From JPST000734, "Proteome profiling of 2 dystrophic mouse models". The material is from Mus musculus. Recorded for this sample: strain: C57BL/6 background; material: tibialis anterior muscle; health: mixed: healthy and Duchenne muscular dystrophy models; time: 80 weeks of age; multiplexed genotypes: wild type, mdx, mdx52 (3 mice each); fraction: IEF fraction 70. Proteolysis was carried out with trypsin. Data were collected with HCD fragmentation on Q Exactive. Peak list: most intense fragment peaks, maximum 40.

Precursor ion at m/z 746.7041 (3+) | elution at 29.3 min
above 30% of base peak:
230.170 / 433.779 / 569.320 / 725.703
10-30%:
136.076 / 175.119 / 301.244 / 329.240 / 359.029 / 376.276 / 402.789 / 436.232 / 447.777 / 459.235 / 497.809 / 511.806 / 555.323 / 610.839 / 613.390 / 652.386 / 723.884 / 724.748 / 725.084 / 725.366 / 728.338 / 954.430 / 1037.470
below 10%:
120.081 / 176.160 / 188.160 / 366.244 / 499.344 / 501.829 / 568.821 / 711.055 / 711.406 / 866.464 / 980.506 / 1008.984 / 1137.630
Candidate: [TMT6plex]-K[TMT6plex]SGYQDM[Oxidation]PEYENFR
Conf.: 99%
PTMs: a TMT 6/10/11-plex tag on the N-terminus, a TMT 6/10/11-plex tag on K1 and oxidation on M7
Molecular formula: C93[13C]8H150N22[15N]2O31S
Calculated mass: 2237.0829 Da
Precursor mass error: +3.4 ppm
Share of listed intensity explained: 52%
From protein: Protein transport protein Sec23A (Sec23a, Q01405)
Residues: 669-682
Labelled peaks:
120.08 → imm F
136.08 → imm Y
175.12 → y1
230.17 → intact tag
366.24 → b3^2+
436.23 → y3
447.78 → b4^2+
511.81 → b5^2+
569.32 → b6^2+
725.37 → precursor-64^3+
728.34 → y5
954.43 → y7
1037.47 → y8-64
1137.63 → b6